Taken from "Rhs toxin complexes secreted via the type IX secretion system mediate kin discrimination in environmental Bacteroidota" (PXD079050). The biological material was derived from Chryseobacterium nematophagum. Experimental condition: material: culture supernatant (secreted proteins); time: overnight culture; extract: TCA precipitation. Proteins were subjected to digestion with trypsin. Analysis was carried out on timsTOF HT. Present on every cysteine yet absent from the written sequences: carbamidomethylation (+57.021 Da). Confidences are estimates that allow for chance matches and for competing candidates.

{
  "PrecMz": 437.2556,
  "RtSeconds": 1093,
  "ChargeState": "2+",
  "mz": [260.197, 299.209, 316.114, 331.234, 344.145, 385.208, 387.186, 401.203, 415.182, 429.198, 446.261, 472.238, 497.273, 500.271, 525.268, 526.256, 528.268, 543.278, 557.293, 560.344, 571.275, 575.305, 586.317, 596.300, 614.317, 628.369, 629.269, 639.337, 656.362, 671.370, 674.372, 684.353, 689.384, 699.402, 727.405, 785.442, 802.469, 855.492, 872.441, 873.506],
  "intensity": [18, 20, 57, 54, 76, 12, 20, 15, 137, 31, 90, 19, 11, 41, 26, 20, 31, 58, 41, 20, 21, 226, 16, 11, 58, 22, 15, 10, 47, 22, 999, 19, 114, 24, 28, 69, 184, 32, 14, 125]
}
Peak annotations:
  260.197 y2
  299.209 b3
  316.114 internal-EDA
  331.234 y3
  344.145 internal-VED
  415.182 internal-VEDA
  429.198 internal-EDAI
  446.261 y4
  472.238 internal-KVED
  525.268 b5-H2O
  526.256 b5-NH3
  543.278 b5
  557.293 y5-H2O
  575.305 y5
  586.317 a6
  596.300 b6-H2O
  614.317 b6
  656.362 y6-H2O
  674.372 y6
  699.402 a7
  727.405 b7
  785.442 y7-NH3
  802.469 y7
  873.506 p
Shortlist:
1. AKVEDAIK - 99%
Formula: C38H68N10O13 | Monoisotopic mass: 872.4967 Da | Precursor error: -0.1 ppm | Explained intensity: 85% | Measured neutral mass: 872.497 Da